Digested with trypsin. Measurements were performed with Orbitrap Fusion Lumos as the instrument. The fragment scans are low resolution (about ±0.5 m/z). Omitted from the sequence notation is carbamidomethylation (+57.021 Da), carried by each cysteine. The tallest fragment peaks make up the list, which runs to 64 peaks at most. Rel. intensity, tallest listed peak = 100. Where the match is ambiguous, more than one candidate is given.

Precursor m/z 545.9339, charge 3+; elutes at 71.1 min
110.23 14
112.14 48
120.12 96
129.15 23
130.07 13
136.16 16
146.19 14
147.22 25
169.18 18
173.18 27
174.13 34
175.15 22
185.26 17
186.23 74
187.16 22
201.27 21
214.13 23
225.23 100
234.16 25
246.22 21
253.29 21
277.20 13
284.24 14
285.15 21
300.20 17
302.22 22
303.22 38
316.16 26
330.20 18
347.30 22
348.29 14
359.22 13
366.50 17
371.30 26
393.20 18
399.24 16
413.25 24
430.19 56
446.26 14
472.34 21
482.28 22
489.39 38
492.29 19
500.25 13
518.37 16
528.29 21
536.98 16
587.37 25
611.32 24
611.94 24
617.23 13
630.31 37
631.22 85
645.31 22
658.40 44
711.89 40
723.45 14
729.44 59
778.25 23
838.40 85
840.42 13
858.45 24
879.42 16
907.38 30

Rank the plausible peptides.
{"HM[Oxidation]QW[Dioxidation]FEAADLIVK": 0.90}

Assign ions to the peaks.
[(120.12, "imm F"), (147.22, "y1"), (246.22, "y2"), (285.15, "b2"), (316.16, "b4^2"), (330.20, "y6^2"), (359.22, "y3"), (413.25, "b3"), (430.19, "y8^2"), (472.34, "y4"), (587.37, "y5"), (630.31, "b10-18^2"), (631.22, "b4"), (658.40, "y6"), (729.44, "y7"), (778.25, "b5"), (858.45, "y8"), (907.38, "b6")]

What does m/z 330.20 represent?
Peak m/z 330.20 -> y6^2: the last 6 residues (ADLIVK), charge 2+.

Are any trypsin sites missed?
Count: 0.

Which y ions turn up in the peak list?
y1, y2, y3, y4, y5, y6, y7 and y8.

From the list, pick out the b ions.
b2, b3, b4, b5 and b6.